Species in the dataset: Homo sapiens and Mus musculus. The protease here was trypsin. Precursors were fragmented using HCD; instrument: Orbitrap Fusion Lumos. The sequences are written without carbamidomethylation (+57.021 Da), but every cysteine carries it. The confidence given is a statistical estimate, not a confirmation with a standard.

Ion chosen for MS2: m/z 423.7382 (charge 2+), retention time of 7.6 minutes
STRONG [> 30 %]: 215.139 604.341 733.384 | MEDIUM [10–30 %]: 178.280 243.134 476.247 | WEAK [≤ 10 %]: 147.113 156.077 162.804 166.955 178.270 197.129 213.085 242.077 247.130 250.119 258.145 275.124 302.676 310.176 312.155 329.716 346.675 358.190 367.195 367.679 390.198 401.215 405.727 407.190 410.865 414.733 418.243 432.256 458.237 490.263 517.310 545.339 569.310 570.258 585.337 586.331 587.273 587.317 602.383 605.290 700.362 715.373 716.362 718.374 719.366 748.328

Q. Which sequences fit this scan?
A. LESVRDK, probability 98%

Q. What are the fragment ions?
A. 147.113 y1 | 418.243 y3 | 517.310 y4 | 604.341 y5 | 302.676 y5++ | 733.384 y6 | 367.195 y6++ | 243.134 b2 | 585.337 b5 | 700.362 b6 | 401.215 y3-NH3 | 586.331 y5-H2O | 587.317 y5-NH3 | 715.373 y6-H2O | 716.362 y6-NH3 | 358.190 y6-H2O++ | 312.155 b3-H2O | 215.139 a2 | 414.733 p-H2O++ | 458.237 int. SVRD